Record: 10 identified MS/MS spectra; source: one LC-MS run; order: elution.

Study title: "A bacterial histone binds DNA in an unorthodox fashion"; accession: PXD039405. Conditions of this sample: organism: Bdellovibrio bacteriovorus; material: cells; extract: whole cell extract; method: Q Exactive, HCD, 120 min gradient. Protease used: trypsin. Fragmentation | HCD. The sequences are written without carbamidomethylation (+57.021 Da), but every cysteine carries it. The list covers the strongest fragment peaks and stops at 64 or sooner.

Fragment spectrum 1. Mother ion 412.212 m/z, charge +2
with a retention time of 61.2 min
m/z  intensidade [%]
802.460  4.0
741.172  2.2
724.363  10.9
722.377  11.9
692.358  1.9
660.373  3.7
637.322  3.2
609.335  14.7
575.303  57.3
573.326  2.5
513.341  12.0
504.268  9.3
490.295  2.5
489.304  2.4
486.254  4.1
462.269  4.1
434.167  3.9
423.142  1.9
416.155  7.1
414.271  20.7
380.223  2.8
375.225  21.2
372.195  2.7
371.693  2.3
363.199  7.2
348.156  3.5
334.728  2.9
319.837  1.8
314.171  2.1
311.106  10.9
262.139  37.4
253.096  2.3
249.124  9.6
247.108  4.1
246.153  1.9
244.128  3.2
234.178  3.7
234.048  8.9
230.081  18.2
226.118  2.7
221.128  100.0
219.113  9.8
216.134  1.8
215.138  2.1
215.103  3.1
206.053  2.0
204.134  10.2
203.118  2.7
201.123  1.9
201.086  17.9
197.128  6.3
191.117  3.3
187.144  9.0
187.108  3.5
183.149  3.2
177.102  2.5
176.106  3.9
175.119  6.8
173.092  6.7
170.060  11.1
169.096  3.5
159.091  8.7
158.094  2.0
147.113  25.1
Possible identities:
#1 TFAELDK 99%
Fragment ions: 221.128 is a2; 575.303 is y5; 262.139 is y2; 147.113 is y1; 375.225 is y3; 201.086 is int AE; 722.377 is y6; 219.113 is int FA; 249.124 is b2; 504.268 is y4; 173.092 is int AE-CO; 486.254 is y4-H2O; 348.156 is int FAE; 191.117 is int FA-CO; 244.128 is y2-H2O; 314.171 is int AEL

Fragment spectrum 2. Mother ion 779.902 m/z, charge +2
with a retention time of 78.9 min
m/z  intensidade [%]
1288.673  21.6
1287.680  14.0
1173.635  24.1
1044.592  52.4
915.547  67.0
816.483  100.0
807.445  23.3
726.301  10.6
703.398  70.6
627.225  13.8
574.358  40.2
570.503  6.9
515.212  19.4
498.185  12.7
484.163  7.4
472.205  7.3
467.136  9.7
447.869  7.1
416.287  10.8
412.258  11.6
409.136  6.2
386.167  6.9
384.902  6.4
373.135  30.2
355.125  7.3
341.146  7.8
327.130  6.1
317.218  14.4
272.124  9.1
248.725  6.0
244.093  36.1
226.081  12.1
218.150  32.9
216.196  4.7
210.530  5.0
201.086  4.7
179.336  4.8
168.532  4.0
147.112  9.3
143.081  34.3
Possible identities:
#1 AAENEEVIEGTVVAK 99%
Fragment ions: 816.483 is y8; 703.398 is y7; 915.547 is y9; 1044.592 is y10; 574.358 is y6; 244.093 is int EN; 143.081 is b2; 218.150 is y2; 373.135 is int ENE; 1173.635 is y11; 1288.673 is y12 M+1; 515.212 is b5; 317.218 is y3; 1287.680 is y12; 627.225 is b6-NH3; 498.185 is b5-NH3; 226.081 is int EN-H2O; 416.287 is y4; 726.301 is b7-NH3; 147.112 is y1; 272.124 is b3; 355.125 is int ENE-H2O; 472.205 is int NEEV; 386.167 is b4; 201.086 is int AE

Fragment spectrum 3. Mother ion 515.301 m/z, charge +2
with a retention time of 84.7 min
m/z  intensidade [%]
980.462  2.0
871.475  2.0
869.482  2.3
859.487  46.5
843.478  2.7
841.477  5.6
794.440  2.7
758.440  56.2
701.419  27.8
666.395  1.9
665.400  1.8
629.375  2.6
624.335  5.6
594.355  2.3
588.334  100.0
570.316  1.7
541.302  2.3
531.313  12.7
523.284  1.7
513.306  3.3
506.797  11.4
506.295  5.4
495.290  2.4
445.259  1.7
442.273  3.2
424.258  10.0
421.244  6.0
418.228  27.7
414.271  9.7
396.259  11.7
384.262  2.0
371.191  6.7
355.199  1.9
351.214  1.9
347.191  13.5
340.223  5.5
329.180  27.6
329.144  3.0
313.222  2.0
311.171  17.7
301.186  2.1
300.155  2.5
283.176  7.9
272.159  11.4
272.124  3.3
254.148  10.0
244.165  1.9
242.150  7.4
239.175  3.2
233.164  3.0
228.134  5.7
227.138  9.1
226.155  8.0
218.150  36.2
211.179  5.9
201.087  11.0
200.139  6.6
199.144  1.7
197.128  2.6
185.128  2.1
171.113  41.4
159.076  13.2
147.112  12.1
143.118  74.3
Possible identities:
#1 GLTGLGLAEAK 99%
Fragment ions: 588.334 is y6; 143.118 is a2; 758.440 is y8; 859.487 is y9; 171.113 is b2; 218.150 is y2; 701.419 is y7; 418.228 is y4; 329.180 is b4; 311.171 is b4-H2O; 347.191 is y3; 159.076 is int TG; 531.313 is y5; 147.112 is y1; 272.159 is b3; 201.087 is int AE; 254.148 is b3-H2O; 424.258 is b5-H2O; 242.150 is int GLA; 371.191 is int GLAE; 200.139 is y2-H2O; 421.244 is y9-H2O++; 228.134 is int GLG; 841.477 is y9-H2O; 506.295 is precursor-H2O++; 272.124 is int AEA; 513.306 is y5-H2O; 794.440 is b9-H2O; 594.355 is b7-H2O; 185.128 is int LA; 301.186 is a4; 244.165 is a3; 351.214 is y7++; 665.400 is b8-H2O

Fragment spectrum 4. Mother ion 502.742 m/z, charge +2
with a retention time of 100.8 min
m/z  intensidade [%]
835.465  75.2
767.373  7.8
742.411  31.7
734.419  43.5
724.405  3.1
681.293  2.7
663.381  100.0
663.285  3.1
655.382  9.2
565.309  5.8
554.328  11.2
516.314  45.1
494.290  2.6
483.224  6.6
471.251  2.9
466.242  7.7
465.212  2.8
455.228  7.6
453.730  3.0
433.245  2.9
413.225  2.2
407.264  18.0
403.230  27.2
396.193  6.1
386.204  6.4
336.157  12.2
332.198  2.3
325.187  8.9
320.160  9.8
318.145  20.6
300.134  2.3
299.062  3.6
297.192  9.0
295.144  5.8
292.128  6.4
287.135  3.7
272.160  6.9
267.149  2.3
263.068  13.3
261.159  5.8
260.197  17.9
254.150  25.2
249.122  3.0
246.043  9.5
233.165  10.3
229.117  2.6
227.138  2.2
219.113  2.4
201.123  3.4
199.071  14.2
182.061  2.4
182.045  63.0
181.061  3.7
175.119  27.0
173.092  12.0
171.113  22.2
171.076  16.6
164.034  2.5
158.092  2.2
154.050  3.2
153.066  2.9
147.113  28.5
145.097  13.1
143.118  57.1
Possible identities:
#1 DM(ox)STFFIK 90%
Fragment ions: 742.411 is y6; 147.113 is y1; 407.264 is y3; 260.197 is y2; 199.071 is b2-CH4SO; 263.068 is b2; 554.328 is y4; 655.382 is y5; 724.405 is y6-H2O
Another precursor seems to contribute: GITAFIVER [z=2] - 171.113 is b2; 175.119 is y1; 272.160 is b3; 403.230 is y3; 516.314 is y4; 663.381 is y5; 734.419 is y6; 835.465 is y7

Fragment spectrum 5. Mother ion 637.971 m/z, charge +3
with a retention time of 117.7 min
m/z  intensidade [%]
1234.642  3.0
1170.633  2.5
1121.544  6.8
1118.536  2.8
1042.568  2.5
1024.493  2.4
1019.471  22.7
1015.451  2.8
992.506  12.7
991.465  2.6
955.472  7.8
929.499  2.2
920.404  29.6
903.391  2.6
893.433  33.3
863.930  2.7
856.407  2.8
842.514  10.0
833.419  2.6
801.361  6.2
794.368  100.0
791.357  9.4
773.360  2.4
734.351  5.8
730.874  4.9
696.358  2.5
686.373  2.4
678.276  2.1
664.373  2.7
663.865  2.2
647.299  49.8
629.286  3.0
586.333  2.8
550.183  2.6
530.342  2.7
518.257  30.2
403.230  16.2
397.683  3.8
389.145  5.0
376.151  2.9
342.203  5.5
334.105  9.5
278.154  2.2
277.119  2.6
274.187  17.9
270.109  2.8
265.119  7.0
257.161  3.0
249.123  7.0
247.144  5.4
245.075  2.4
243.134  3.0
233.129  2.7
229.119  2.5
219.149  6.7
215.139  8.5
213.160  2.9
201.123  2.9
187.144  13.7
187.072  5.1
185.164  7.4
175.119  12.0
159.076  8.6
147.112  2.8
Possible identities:
#1 DAM(ox)TDKIEVVFEDEVR 99%
Fragment ions: 794.368 is y6; 647.299 is y5; 893.433 is y7; 518.257 is y4; 920.404 is b8; 1019.471 is b9; 274.187 is y2; 403.230 is y3; 992.506 is y8; 175.119 is y1; 334.105 is b3; 791.357 is b7; 159.076 is a2; 215.139 is int IE-CO; 955.472 is b9-CH4SO; 249.123 is int FE-CO; 1121.544 is y9; 219.149 is int VF-CO; 342.203 is int IEV; 247.144 is int VF; 187.072 is b2; 730.874 is y12-NH3++; 397.683 is y6++; 257.161 is y2-NH3; 1234.642 is y10; 629.286 is y5-H2O; 243.134 is int IE; 201.123 is int EV-CO; 856.407 is b8-CH4SO; 1118.536 is b10; 270.109 is b3-CH4SO; 277.119 is int FE; 550.183 is b5; 229.119 is int EV; 245.075 is int ED; 678.276 is b6

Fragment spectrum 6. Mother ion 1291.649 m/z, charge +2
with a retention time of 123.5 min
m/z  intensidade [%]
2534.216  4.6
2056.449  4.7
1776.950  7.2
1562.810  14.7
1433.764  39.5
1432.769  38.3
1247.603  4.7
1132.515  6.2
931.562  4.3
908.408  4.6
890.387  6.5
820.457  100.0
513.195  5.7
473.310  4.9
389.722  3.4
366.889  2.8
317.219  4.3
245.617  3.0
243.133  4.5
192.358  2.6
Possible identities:
#1 IEGQDTYTIEPESVTVPSYGVGLK 90%
Fragment ions: 820.457 is y8; 1433.764 is y14 M+1; 1432.769 is y14; 890.387 is b8-H2O; 1132.515 is b10-H2O; 473.310 is y5; 908.408 is b8; 243.133 is b2; 317.219 is y3

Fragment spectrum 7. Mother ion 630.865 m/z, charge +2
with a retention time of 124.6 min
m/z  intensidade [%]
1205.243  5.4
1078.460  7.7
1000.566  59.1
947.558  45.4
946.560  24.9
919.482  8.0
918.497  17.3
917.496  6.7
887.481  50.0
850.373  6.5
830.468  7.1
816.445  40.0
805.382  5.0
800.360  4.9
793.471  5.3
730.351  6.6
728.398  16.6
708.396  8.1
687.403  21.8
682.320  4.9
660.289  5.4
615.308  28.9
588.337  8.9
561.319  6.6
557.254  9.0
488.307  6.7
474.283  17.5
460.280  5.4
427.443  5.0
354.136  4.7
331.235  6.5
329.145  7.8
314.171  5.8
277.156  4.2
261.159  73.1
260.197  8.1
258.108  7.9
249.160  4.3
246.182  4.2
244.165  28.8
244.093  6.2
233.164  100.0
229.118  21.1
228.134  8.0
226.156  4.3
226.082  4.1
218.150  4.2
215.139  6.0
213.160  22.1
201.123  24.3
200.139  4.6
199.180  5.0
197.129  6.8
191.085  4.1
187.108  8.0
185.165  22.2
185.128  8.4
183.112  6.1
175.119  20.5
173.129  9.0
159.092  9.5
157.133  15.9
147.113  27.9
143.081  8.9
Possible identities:
#1 LFLAEVQEALK 99%
Fragment ions: 233.164 is a2; 261.159 is b2; 1000.566 is y9; 887.481 is y8; 816.445 is y7; 147.113 is y1; 201.123 is int EV-CO; 687.403 is y6; 229.118 is int EV; 157.133 is int LA-CO; 588.337 is y5; 185.128 is int LA; 260.197 is y2; 228.134 is int VQ; 258.108 is int QE; 329.145 is int QEA; 331.235 is y3; 314.171 is int LAE; 460.280 is y4; 200.139 is int VQ-CO

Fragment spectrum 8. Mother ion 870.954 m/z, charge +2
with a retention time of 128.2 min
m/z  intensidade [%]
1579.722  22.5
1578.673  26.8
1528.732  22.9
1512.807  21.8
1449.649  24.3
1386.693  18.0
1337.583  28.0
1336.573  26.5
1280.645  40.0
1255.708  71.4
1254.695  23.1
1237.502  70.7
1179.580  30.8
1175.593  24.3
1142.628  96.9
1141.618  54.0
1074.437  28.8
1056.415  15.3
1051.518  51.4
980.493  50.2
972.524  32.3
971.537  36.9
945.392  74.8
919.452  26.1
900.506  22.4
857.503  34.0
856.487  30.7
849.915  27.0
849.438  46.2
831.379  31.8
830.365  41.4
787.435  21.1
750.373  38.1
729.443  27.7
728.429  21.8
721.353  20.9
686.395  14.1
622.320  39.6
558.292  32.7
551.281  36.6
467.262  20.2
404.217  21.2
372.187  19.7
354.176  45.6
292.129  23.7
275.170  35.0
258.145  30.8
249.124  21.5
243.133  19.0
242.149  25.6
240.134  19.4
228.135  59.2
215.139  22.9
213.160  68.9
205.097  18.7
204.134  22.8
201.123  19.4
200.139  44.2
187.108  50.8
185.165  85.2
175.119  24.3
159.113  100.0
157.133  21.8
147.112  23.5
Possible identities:
#1 VIFTTQAMVQAFEAGK 99%
Fragment ions: 185.165 is a2; 213.160 is b2; 1051.518 is y10; 187.108 is y2-NH3; 980.493 is y9; 849.438 is y8; 1280.645 is y12; 622.320 is y6; 750.373 is y7; 551.281 is y5; 275.170 is y3; 258.145 is y3-NH3; 1179.580 is y11; 147.112 is y1; 1528.732 is y14; 204.134 is y2; 404.217 is y4

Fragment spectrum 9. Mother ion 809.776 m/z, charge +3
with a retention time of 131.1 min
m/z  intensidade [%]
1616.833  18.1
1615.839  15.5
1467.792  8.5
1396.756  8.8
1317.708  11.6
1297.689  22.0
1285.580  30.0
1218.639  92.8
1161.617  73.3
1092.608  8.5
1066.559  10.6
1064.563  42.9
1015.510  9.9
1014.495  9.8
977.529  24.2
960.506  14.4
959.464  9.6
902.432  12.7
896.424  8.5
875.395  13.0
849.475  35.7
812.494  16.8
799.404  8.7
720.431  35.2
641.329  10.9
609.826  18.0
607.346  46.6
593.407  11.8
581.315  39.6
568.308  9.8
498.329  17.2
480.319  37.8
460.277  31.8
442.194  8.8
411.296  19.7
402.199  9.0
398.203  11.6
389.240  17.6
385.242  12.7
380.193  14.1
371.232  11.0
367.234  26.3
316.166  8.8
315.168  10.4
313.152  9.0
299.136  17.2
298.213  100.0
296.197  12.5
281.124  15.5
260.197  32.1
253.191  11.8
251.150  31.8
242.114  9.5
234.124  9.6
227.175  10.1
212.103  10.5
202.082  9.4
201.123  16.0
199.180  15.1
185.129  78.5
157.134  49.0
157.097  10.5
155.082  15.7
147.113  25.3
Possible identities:
#1 AILISINSPGGSVGPSQELFAEIK 98%
Fragment ions: 298.213 is b3; 1218.639 is y11; 185.129 is b2; 1161.617 is y10; 157.134 is a2; 607.346 is y5; 1064.563 is y9; 581.315 is y10++; 480.319 is b5-H2O; 849.475 is y7; 720.431 is y6; 260.197 is y2; 460.277 is y4; 147.113 is y1; 977.529 is y8; 411.296 is b4; 1616.833 is y16 M+1; 609.826 is y11++; 389.240 is y3; 498.329 is b5; 299.136 is int NSP; 812.494 is b8; 201.123 is int IS; 155.082 is int PG; 281.124 is int NSP-H2O; 1615.839 is y16; 199.180 is int IL-CO; 960.506 is y8-NH3; 593.407 is b6-H2O; 398.203 is int PGGSV; 1317.708 is y12; 371.232 is y3-H2O; 157.097 is int VG; 212.103 is int PGG; 315.168 is int SIN; 227.175 is int IL; 242.114 is int SPG; 202.082 is int NS; 313.152 is int PSQ; 402.199 is int SINS; 442.194 is int PSQE; 1092.608 is b12-H2O
Another precursor seems to contribute: LHPFAPTAQAVGLIEMIHDLEK [z=3] - 251.150 is b2; 641.329 is y5; 1014.495 is y8; 1297.689 is y11; 1396.756 is y12; 1467.792 is y13

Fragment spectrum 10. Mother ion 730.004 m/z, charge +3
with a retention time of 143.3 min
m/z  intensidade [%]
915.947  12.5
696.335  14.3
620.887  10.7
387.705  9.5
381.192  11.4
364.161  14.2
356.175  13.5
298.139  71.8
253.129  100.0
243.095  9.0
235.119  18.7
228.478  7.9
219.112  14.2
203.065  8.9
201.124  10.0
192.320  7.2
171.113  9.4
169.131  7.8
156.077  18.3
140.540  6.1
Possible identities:
#1 DSLFALSTSFFEM(ox)TDVQPH 90%
Fragment ions: 253.129 is y2; 298.139 is y5++; 235.119 is y2-H2O; 156.077 is y1; 696.335 is y6; 219.112 is int FA; 364.161 is y3-NH3; 381.192 is y3; 201.124 is int SL; 203.065 is b2